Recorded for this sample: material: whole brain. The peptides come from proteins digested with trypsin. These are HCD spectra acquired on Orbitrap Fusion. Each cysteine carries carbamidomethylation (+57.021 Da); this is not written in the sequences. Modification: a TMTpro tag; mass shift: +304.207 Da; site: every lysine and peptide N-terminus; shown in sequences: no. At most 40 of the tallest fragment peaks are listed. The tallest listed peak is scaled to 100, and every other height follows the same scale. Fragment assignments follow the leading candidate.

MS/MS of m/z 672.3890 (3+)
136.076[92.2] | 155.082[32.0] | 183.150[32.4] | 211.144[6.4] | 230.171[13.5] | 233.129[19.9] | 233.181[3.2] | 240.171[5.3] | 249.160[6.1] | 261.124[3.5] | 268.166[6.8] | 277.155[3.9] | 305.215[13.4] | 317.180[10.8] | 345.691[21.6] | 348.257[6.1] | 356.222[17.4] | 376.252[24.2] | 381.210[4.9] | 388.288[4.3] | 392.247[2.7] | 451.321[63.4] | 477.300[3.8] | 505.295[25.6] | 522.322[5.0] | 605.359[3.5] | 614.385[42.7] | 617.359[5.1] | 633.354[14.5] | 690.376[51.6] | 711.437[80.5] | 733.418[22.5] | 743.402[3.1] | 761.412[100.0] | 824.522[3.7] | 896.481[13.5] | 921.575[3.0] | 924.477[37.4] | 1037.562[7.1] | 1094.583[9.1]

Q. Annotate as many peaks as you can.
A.
* 451.32 = y1
* 614.39 = y2
* 711.44 = y3
* 356.22 = y3²⁺
* 824.52 = y4
* 921.58 = y5
* 376.25 = b1
* 505.30 = b2
* 633.35 = b3
* 690.38 = b4
* 761.41 = b5
* 924.48 = b6
* 1037.56 = b7
* 1094.58 = b8
* 743.40 = b5-H2O
* 348.26 = a1
* 477.30 = a2
* 605.36 = a3
* 733.42 = a5
* 896.48 = a6
* 155.08 = internal GP
* 183.15 = internal PL-CO
* 211.14 = internal PL
* 233.13 = internal PY-CO
* 249.16 = internal YL-CO
* 261.12 = internal PY
* 268.17 = internal LGP
* 277.16 = internal YL
* 136.08 = imm(Y)
* 305.22 = whole tag

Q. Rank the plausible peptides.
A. {"AEQGAYLGPLPYK": 0.99}

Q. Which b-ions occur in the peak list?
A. b1, b2, b3, b4, b5, b6, b7 and b8.

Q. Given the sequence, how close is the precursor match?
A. Since the calculated m/z is 672.3868, the error works out to +3.3 ppm.